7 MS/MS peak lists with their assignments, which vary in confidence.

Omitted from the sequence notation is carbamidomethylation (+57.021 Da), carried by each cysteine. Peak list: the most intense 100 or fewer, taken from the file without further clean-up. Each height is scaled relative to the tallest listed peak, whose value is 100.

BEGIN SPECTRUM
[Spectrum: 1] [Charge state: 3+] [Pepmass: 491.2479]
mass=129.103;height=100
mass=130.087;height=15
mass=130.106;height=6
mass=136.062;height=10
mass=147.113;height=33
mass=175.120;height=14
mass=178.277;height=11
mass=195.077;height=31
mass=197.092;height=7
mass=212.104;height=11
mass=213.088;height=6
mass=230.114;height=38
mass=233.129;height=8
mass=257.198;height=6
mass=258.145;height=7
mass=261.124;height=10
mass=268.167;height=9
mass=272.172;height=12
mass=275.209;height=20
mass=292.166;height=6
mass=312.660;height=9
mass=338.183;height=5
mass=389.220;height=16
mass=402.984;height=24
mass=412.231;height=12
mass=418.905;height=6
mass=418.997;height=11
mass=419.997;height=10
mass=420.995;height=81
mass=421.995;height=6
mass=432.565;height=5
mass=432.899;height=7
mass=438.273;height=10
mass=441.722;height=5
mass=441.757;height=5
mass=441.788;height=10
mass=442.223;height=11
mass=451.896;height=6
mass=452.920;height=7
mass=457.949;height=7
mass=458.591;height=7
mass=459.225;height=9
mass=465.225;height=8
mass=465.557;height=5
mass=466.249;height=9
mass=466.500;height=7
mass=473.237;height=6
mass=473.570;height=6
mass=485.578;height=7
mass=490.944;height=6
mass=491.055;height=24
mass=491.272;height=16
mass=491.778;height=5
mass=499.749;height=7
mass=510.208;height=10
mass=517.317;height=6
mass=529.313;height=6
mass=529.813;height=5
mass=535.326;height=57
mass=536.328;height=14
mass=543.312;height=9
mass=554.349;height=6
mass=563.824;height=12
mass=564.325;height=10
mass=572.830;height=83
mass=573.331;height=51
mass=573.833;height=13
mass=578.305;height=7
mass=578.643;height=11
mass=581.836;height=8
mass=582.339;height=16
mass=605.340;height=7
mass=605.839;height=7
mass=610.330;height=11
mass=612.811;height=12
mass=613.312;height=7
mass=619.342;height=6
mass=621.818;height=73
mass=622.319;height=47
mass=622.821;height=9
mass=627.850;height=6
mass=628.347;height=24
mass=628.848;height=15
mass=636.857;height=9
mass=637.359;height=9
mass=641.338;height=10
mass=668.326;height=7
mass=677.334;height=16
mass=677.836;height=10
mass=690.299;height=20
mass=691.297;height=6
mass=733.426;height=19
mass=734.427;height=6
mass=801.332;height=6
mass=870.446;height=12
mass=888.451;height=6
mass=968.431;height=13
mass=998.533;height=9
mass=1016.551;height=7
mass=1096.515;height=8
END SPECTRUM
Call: TQSVRS[Phospho]PTPYKK
Conf.: 95%
Cleavages seen: 7 of 11
Order not shown by the fragments: T1-Q2, V4-S6, P7-T8
Labelled peaks: 147.113 (y1); 275.209 (y2); 438.273 (y3); 535.326 (y4); 268.167 (y4++); 733.426 (y6); 578.305 (y9++); 621.818 (y10++); 230.114 (b2); 129.103 (y1-H2O); 130.087 (y1-NH3); 257.198 (y2-H2O); 517.317 (y4-H2O); 619.342 (y5-NH3); 529.313 (y9-H3PO4++); 572.830 (y10-H3PO4++); 612.811 (y10-H2O++); 636.857 (y11-H3PO4++); 677.334 (y11-NH3++); 212.104 (b2-H2O); 213.088 (b2-NH3); 641.338 (b6-H3PO4); 458.591 (p-H3PO4+++); 485.578 (p-NH3+++); 389.220 (internal PYK); 459.225 (internal PTPY); 510.208 (internal SVRS[Phospho]); 130.106 (y1-H2O iso1); 529.813 (y9-H3PO4++ iso1); 536.328 (y4 iso1); 573.331 (y10-H3PO4++ iso1); 573.833 (y10-H3PO4++ iso2); 613.312 (y10-H2O++ iso1); 622.319 (y10++ iso1); 622.821 (y10++ iso2); 637.359 (y11-H3PO4++ iso1); 677.836 (y11-NH3++ iso1); 734.427 (y6 iso1)

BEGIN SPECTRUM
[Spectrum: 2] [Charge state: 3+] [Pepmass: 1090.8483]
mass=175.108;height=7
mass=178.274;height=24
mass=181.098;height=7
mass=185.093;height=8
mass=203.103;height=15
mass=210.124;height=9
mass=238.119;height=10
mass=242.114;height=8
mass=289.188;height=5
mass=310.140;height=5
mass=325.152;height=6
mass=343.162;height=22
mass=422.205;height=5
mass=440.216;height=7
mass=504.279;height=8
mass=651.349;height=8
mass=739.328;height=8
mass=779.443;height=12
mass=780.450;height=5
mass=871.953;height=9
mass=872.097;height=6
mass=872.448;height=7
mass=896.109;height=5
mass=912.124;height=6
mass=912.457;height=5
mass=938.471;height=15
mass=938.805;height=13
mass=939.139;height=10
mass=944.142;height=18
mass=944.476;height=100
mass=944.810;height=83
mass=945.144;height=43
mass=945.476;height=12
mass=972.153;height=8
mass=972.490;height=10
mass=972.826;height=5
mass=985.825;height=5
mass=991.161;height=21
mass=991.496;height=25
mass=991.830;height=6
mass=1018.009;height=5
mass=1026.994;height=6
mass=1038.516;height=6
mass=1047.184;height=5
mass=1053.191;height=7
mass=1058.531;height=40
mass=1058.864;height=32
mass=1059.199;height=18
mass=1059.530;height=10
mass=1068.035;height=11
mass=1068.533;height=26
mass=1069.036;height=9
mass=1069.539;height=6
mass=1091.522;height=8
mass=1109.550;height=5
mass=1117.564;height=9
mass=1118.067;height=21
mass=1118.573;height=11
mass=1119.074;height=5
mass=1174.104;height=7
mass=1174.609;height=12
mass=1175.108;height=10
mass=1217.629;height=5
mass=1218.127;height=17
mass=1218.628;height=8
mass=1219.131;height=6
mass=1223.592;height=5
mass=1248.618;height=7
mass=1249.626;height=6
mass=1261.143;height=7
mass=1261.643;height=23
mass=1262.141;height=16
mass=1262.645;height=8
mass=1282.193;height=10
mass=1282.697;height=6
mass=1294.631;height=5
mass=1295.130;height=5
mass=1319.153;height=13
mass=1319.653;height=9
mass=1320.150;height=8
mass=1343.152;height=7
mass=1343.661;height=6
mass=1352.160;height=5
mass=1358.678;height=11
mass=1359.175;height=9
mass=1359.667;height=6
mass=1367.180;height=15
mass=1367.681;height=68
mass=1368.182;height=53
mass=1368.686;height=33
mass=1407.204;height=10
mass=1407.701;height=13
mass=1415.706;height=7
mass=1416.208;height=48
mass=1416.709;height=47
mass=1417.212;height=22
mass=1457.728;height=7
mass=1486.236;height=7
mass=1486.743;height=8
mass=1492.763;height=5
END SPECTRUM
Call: TTGT[Phospho]PPDSSLVTYELHSRPEQDKFSQAAK
Conf.: 85%
Other contenders: T[Phospho]TGTPPDSSLVTYELHSRPEQDKFSQAAK - 10%
Cleavages seen: 13 of 28
Order not shown by the fragments: G3-T4, P6-D7, T12-R18, P19-D22, S25-Q26, A27-K29
Labelled peaks (best match): 289.188 (y3); 504.279 (y5); 651.349 (y6); 779.443 (y7); 1248.618 (y11); 1068.035 (y18++); 1117.564 (y19++); 1174.104 (y20++); 1217.629 (y21++); 1261.143 (y22++); 1367.180 (y24++); 1415.706 (y25++); 203.103 (b2); 1358.678 (y24-NH3++); 1407.204 (y25-NH3++); 185.093 (b2-H2O); 242.114 (b3-H2O); 343.162 (b4-H3PO4); 440.216 (b5-H3PO4); 739.328 (b8-H3PO4); 1038.516 (b11-H3PO4); 175.108 (a2); 310.140 (internal PPD); 780.450 (y7 iso1); 1068.533 (y18++ iso1); 1069.036 (y18++ iso2); 1069.539 (y18++ iso3); 1118.067 (y19++ iso1); 1118.573 (y19++ iso2); 1119.074 (y19++ iso3); 1174.609 (y20++ iso1); 1175.108 (y20++ iso2); 1249.626 (y11 iso1); 1359.175 (y24-NH3++ iso1); 1359.667 (y24-NH3++ iso2); 1407.701 (y25-NH3++ iso1)

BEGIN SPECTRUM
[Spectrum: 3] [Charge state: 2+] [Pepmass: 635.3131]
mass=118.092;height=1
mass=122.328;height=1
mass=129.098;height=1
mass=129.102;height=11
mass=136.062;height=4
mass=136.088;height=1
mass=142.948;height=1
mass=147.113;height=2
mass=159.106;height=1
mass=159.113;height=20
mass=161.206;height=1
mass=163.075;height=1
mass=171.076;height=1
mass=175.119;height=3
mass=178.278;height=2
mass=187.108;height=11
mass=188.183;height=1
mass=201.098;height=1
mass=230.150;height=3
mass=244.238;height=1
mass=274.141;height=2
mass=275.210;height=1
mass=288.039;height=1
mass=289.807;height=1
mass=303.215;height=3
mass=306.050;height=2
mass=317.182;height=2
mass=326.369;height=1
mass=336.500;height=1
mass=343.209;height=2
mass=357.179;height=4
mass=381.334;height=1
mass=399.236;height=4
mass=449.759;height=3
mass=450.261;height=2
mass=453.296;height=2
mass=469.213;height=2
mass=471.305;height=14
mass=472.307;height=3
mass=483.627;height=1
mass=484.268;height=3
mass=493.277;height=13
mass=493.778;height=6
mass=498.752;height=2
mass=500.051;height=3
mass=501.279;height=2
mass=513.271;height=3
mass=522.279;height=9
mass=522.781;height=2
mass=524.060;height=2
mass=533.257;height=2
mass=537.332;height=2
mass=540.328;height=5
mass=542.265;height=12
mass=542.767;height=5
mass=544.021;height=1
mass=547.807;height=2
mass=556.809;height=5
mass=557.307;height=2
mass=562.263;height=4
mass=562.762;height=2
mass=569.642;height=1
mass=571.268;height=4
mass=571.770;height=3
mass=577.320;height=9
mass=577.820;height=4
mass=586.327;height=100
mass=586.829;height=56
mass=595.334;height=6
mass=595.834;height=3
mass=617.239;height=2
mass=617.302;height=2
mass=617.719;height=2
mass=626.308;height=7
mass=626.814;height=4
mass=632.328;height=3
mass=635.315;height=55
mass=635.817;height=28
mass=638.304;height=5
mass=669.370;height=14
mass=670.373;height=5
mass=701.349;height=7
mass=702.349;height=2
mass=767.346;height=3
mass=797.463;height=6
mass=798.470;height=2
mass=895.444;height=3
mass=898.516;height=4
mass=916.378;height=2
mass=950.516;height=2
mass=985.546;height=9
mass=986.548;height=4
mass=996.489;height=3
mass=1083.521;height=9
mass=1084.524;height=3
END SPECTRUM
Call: none found

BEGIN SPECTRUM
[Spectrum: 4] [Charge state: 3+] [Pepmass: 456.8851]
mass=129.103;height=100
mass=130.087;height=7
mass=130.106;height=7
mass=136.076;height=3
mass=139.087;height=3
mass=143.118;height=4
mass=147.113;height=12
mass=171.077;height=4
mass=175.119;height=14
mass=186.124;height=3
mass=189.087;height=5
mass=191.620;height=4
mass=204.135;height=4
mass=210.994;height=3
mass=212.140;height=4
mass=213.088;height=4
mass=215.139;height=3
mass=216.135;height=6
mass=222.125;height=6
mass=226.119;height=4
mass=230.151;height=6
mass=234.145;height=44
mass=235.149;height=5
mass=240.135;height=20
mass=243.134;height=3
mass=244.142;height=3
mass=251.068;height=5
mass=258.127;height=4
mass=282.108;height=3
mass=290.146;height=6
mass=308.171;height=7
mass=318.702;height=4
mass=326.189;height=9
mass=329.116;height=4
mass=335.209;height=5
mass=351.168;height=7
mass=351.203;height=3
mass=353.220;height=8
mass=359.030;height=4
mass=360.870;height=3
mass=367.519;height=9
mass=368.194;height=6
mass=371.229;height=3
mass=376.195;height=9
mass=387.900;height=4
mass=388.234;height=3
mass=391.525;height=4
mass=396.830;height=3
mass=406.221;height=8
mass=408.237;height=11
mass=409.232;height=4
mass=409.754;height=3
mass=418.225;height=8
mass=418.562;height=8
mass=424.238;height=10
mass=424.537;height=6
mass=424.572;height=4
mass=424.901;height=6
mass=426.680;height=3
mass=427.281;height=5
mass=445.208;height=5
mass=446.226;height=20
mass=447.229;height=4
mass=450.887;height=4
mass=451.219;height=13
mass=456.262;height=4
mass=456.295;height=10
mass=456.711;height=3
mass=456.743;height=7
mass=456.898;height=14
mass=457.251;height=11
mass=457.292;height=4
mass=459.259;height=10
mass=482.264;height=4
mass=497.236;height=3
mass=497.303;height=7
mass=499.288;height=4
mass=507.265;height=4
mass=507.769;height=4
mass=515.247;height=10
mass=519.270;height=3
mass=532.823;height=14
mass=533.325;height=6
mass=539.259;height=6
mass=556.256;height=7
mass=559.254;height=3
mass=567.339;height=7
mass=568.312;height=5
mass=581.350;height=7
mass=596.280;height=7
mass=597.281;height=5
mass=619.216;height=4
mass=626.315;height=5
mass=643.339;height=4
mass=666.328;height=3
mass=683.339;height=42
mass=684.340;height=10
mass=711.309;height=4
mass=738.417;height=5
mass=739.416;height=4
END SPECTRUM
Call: EKLEQKS[Phospho]PDSK
Conf.: 99%
Cleavages seen: 5 of 10
Order not shown by the fragments: E1-K2, E4-S7, P8-D9
Labelled peaks: 147.113 (y1); 234.145 (y2); 446.226 (y4); 556.256 (y9++); 371.229 (b3); 129.103 (y1-H2O); 130.087 (y1-NH3); 216.135 (y2-H2O); 515.247 (y5-H3PO4); 258.127 (y5-H3PO4++); 643.339 (y6-H3PO4); 426.680 (y7-NH3++); 507.265 (y9-H3PO4++); 240.135 (b2-H2O); 353.220 (b3-H2O); 482.264 (b4-H2O); 738.417 (b6-H2O); 519.270 (b9-H3PO4++); 559.254 (b9-H2O++); 230.151 (a2); 450.887 (p-H2O+++); 499.288 (internal KLEQ); 130.106 (y1-H2O iso1); 235.149 (y2 iso1); 447.229 (y4 iso1); 507.769 (y9-H3PO4++ iso1); 739.416 (b6-H2O iso1)

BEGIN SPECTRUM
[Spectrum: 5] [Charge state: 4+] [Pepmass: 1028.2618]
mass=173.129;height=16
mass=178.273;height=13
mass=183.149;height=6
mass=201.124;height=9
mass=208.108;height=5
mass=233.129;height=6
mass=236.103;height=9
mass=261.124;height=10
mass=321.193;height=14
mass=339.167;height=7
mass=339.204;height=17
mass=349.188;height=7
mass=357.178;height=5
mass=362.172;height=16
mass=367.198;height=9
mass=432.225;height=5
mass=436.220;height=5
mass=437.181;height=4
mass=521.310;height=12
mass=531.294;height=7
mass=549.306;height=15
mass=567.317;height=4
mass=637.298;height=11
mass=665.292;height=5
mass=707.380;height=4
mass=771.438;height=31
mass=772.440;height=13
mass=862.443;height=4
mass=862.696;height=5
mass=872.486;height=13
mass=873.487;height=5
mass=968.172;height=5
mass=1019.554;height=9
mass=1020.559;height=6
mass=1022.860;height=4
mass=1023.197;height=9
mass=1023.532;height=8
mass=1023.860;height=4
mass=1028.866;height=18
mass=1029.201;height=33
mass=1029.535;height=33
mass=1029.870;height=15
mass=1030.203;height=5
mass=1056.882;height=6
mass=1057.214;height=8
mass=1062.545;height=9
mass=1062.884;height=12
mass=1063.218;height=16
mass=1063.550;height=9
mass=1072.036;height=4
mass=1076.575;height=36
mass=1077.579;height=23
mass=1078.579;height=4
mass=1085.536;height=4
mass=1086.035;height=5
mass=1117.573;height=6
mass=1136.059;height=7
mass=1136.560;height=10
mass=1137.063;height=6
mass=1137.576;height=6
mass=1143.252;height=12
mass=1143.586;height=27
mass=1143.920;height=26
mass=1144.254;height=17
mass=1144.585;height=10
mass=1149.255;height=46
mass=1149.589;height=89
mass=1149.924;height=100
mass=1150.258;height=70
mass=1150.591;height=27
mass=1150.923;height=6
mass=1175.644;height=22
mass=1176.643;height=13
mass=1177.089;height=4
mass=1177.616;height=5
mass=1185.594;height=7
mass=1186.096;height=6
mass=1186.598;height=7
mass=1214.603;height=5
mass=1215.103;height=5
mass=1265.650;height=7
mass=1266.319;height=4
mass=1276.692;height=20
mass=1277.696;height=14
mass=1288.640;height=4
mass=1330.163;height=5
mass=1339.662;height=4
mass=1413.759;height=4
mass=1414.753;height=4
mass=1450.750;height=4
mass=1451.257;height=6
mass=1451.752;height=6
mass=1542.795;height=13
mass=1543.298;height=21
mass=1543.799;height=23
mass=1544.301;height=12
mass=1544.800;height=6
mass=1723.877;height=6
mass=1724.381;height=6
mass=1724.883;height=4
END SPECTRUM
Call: unidentified

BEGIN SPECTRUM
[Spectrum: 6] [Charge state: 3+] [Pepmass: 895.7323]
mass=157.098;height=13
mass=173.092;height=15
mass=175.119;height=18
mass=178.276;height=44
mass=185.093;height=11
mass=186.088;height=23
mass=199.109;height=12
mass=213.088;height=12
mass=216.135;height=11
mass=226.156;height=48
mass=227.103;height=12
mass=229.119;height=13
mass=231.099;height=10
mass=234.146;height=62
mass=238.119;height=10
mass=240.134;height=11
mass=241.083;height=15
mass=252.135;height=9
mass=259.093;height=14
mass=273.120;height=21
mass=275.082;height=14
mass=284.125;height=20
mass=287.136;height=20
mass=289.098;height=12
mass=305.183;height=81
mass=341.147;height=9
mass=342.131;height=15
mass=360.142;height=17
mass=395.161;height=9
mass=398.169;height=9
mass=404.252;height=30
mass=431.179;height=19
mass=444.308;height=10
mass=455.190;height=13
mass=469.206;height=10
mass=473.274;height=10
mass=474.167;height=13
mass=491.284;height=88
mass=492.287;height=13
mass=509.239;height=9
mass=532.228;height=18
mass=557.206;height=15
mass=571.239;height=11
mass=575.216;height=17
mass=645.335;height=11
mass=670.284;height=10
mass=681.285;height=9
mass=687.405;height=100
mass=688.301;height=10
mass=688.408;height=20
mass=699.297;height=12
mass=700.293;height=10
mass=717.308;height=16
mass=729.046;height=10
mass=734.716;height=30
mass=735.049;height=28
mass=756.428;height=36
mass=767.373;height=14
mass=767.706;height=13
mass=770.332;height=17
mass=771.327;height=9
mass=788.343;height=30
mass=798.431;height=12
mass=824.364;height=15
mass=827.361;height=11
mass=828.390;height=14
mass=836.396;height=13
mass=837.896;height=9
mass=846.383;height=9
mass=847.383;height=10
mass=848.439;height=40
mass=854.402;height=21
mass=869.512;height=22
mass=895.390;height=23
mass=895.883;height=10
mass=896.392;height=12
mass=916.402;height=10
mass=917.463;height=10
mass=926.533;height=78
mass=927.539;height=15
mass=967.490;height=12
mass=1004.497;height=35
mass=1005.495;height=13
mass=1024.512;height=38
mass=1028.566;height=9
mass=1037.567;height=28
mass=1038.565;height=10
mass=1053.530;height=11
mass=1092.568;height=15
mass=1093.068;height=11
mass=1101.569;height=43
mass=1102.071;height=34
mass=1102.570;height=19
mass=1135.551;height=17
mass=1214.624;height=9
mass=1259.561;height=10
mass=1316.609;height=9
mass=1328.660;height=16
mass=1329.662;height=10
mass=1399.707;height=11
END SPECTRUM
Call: ATEETGQAQSGQANCQGLS[Phospho]PVSVASK
Conf.: 99%
Cleavages seen: 15 of 25
Order not shown by the fragments: A1-T2, G6-Q7, S10-A13, N14-Q16, P20-V21, S25-K26
Labelled peaks: 234.146 (y2); 305.183 (y3); 404.252 (y4); 491.284 (y5); 687.405 (y7); 854.402 (y8); 967.490 (y9); 1024.512 (y10); 173.092 (b2); 431.179 (b4); 532.228 (b5); 717.308 (b7); 788.343 (b8); 916.402 (b9); 1259.561 (b13); 216.135 (y2-H2O); 473.274 (y5-H2O); 756.428 (y8-H3PO4); 836.396 (y8-H2O); 869.512 (y9-H3PO4); 926.533 (y10-H3PO4); 1135.551 (y11-NH3); 1214.624 (y12-H3PO4); 1328.660 (y13-H3PO4); 1399.707 (y14-H3PO4); 284.125 (b3-H2O); 571.239 (b6-H2O); 699.297 (b7-H2O); 770.332 (b8-H2O); 186.088 (internal GQ); 213.088 (internal TE-H2O); 231.099 (internal TE); 241.083 (internal EE-H2O); 259.093 (internal EE); 273.120 (internal QSG); 275.082 (internal NC); 287.136 (internal TGQ); 289.098 (internal CQ); 342.131 (internal TEE-H2O); 360.142 (internal TEE); 492.287 (y5 iso1); 688.408 (y7 iso1); 700.293 (b7-H2O iso1); 771.327 (b8-H2O iso1); 927.539 (y10-H3PO4 iso1); 1329.662 (y13-H3PO4 iso1)

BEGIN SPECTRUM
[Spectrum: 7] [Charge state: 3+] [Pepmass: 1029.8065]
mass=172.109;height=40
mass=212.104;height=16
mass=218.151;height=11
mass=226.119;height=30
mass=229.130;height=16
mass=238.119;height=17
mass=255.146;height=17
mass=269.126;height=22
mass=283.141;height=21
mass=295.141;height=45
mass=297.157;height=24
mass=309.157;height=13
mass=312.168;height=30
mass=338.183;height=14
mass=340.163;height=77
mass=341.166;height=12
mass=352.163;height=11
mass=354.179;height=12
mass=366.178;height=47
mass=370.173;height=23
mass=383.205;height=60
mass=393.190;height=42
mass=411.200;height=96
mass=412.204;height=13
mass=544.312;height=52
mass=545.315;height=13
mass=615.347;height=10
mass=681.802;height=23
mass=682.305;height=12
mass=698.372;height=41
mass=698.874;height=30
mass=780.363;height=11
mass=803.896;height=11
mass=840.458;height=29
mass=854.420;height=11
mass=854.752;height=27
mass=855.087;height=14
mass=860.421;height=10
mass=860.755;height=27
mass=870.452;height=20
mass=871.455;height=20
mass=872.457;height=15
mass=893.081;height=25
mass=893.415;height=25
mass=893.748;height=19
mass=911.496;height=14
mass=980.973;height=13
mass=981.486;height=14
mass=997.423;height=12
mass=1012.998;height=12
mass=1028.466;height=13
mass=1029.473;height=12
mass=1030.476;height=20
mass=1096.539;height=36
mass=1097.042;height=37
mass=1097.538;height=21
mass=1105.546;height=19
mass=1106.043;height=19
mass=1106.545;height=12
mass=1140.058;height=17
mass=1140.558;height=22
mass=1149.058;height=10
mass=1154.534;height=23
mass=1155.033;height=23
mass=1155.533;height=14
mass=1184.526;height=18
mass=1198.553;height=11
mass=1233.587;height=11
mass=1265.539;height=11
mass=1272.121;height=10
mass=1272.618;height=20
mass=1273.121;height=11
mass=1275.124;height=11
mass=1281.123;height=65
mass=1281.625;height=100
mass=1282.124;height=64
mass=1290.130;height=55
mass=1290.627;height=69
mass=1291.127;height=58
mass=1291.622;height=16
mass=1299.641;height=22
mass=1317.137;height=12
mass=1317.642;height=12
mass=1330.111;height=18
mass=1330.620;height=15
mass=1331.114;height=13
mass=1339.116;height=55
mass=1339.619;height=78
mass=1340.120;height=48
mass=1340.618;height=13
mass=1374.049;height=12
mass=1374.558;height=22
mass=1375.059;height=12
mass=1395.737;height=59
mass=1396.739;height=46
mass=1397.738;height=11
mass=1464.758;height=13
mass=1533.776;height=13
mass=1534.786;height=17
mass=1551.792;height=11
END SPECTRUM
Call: GGPGAAPGGASPASSSSAASS[Phospho]PSSGRAPGAAPSAAAK
Conf.: 90%
Other contenders: GGPGAAPGGASPASSSSAAS[Phospho]SPSSGRAPGAAPSAAAK - 5%
Cleavages seen: 11 of 36
Order not shown by the fragments: G1-P3, P7-S11, P12-S21, P22-R26, P28-A30, P32-A35, A36-K37
Labelled peaks (best match): 218.151 (y2); 544.312 (y6); 615.347 (y7); 840.458 (y10); 911.496 (y11); 1395.737 (y16); 698.372 (y16++); 1154.534 (y26++); 1339.116 (y31++); 212.104 (b3); 269.126 (b4); 340.163 (b5); 411.200 (b6); 780.363 (b11); 1464.758 (y17-H3PO4); 1551.792 (y18-H3PO4); 1105.546 (y26-H3PO4++); 1149.058 (y27-H3PO4++); 1290.130 (y31-H3PO4++); 1330.111 (y31-H2O++); 393.190 (b6-H2O); 312.168 (a5); 383.205 (a6); 226.119 (internal PGA); 283.141 (internal GPGA); 297.157 (internal PGAA); 370.173 (internal PGGAS); 341.166 (b5 iso1); 412.204 (b6 iso1); 545.315 (y6 iso1); 698.874 (y16++ iso1); 1106.043 (y26-H3PO4++ iso1); 1106.545 (y26-H3PO4++ iso2); 1155.033 (y26++ iso1); 1155.533 (y26++ iso2); 1290.627 (y31-H3PO4++ iso1); 1291.127 (y31-H3PO4++ iso2); 1291.622 (y31-H3PO4++ iso3); 1330.620 (y31-H2O++ iso1); 1331.114 (y31-H2O++ iso2); 1339.619 (y31++ iso1); 1340.120 (y31++ iso2); 1340.618 (y31++ iso3); 1396.739 (y16 iso1); 1397.738 (y16 iso2)

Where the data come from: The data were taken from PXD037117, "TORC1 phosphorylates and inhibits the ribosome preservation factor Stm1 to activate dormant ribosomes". The study's record names Saccharomyces cerevisiae and Homo sapiens. Mass spectrometer: Orbitrap Fusion Lumos.